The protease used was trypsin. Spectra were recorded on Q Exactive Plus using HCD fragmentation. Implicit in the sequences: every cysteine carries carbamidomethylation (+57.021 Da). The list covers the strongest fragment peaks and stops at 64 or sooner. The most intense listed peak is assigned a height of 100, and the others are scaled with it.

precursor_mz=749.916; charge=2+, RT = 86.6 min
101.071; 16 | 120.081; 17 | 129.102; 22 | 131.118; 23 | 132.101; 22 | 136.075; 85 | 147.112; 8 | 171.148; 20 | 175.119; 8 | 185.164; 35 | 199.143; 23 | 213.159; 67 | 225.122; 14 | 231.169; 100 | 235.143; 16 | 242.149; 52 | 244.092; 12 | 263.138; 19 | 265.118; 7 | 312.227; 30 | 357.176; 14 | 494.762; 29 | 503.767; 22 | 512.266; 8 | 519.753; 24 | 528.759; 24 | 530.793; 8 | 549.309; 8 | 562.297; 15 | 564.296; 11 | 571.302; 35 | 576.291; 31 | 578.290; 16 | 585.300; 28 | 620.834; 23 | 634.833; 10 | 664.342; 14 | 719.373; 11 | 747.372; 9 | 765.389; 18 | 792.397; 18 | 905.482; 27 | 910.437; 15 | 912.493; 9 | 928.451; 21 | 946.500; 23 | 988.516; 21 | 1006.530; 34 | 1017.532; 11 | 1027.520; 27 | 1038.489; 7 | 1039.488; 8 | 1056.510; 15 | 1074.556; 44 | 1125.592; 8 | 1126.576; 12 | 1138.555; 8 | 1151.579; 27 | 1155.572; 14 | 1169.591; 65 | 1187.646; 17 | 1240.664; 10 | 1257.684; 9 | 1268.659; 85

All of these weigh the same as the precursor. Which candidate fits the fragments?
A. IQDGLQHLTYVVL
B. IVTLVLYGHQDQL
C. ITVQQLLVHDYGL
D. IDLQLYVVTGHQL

The answer is A, IQDGLQHLTYVVL. Matched b and y ions: 13 for A, 2 for B, 1 for C and 1 for D.

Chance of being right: 0.98
Marked peaks: Q immonium = 101.07 | y1 = 132.10 | Y immonium = 136.08 | int(VV-CO) = 171.15 | int(VV) = 199.14 | y2-H2O = 213.16 | b2-NH3 = 225.12 | y2 = 231.17 | int(YV-CO) = 235.14 | b2 = 242.15 | int(QD) = 244.09 | int(YV) = 263.14 | int(TY) = 265.12 | y3-H2O = 312.23 | b3 = 357.18 | b9-H2O^2 = 494.76 | b9^2 = 503.77 | b10-H2O^2 = 576.29 | b10^2 = 585.30 | y11-NH3^2 = 620.83 | b11^2 = 634.83 | b7 = 792.40 | b8 = 905.48 | b9-H2O = 988.52 | b9 = 1006.53 | b10-H2O = 1151.58 | b10 = 1169.59 | y11-NH3 = 1240.66 | y11 = 1257.68 | b11 = 1268.66